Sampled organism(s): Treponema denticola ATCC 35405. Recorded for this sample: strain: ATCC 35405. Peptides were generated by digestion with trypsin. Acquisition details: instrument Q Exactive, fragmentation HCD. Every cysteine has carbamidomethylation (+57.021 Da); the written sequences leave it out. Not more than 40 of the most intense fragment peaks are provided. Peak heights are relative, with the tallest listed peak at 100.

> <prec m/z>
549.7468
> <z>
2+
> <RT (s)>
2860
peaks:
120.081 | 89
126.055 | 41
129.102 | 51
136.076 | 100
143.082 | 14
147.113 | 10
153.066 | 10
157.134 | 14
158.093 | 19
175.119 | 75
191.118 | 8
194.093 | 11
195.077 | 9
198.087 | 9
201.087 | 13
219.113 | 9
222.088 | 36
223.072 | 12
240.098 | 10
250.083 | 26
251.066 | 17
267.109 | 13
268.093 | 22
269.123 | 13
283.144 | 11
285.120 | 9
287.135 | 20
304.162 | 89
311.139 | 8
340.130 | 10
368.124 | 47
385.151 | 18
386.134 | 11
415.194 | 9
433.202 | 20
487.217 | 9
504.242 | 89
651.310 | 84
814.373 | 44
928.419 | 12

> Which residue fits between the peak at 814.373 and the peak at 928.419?
The spacing comes out at 114.046. That corresponds to asparagine (N), residue mass 114.043.

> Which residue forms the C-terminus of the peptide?
Arginine (R)

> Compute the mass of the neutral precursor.
It is 1097.479 Da, since (m/z − 1.00728) × 2 gives that value.

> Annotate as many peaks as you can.
120.081 imm. F, 136.076 imm. Y, 143.082 a1+, 158.093 y1-NH3+, 175.119 y1+, 191.118 int(FA-CO), 201.087 int(AE), 219.113 int(FA), 267.109 b2-H2O+, 268.093 b2-NH3+, 283.144 int(YF-CO), 285.120 b2+, 287.135 y2-NH3+, 304.162 y2+, 311.139 int(YF), 415.194 y3-H2O+, 433.202 y3+, 487.217 y4-NH3+, 504.242 y4+, 651.310 y5+, 814.373 y6+, 928.419 y7+

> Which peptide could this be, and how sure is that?
(ac)-QNYFAEER [0.90]

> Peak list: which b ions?
b2.